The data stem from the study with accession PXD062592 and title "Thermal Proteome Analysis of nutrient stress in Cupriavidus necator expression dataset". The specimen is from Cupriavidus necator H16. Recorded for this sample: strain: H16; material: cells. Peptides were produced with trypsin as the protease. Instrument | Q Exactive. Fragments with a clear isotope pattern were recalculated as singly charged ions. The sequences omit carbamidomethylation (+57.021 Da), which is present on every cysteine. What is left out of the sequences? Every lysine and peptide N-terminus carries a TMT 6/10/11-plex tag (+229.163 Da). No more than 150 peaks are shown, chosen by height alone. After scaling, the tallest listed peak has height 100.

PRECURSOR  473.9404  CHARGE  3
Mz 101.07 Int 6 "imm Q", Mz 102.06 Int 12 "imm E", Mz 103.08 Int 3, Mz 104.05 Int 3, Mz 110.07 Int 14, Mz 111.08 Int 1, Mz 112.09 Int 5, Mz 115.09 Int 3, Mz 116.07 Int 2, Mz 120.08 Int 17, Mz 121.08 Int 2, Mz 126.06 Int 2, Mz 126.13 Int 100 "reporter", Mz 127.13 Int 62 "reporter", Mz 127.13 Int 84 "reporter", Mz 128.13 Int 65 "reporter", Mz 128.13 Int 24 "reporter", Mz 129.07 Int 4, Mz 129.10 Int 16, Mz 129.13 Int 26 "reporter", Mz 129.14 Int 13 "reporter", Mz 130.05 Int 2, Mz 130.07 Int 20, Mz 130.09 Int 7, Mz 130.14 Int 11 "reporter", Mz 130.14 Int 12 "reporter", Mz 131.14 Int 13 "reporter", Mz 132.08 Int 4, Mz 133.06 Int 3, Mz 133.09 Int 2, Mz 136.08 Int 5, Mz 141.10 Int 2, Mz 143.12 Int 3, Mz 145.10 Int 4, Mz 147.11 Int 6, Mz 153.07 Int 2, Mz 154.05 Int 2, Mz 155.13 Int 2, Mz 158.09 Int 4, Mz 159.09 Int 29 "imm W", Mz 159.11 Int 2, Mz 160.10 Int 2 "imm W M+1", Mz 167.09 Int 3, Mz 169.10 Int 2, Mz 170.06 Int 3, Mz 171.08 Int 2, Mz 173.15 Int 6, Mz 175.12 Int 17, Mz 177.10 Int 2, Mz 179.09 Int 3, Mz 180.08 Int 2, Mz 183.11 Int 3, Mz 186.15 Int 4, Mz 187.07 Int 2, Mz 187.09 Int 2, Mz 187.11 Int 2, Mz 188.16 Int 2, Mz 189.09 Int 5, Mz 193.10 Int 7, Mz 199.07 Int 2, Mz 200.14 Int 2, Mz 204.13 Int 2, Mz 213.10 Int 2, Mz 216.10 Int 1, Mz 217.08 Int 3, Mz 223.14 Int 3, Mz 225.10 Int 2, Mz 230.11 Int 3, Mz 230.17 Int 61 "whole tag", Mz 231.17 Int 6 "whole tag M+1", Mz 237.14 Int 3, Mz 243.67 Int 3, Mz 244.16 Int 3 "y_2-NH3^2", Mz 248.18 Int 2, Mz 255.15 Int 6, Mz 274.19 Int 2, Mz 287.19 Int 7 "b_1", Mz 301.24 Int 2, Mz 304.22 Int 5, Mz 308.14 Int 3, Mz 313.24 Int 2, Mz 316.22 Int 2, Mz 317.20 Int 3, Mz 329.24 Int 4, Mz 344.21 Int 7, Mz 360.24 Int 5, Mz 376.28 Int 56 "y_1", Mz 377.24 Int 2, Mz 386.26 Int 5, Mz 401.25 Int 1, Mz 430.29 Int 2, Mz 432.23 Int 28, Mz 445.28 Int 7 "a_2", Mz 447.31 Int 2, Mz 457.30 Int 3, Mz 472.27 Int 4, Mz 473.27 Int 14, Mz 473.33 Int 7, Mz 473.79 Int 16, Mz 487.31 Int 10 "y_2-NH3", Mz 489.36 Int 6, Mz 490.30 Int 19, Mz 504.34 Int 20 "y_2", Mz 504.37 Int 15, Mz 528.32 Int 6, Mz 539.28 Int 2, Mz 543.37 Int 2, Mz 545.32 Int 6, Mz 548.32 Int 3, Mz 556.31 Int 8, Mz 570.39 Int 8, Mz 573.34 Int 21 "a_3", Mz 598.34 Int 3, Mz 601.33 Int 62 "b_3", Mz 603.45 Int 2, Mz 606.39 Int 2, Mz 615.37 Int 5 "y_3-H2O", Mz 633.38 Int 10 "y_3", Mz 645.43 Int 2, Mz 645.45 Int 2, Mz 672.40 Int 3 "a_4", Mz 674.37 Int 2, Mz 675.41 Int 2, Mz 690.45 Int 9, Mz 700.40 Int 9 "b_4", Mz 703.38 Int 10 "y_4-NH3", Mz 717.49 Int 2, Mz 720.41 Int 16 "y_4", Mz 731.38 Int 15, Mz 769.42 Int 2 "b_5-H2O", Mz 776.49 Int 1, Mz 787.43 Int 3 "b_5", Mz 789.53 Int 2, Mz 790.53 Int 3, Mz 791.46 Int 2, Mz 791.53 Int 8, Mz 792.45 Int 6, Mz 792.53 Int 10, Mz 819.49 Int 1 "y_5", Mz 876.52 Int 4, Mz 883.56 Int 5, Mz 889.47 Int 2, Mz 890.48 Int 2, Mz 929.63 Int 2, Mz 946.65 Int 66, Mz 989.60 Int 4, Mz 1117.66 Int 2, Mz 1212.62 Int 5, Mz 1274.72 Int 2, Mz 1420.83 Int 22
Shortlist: {"GWQVSEQK": "secure"}
Molecular formula: C58[13C]8H104N14[15N]2O18 | Explained intensity: 55% | Bond coverage: 6 of 7 | Protein match: C4-dicarboxylate ABC transporter substrate-binding protein (H16_A1508, Q0KBI1) | Residues: 260-267 | Residues whose order the peaks leave open: W2-Q3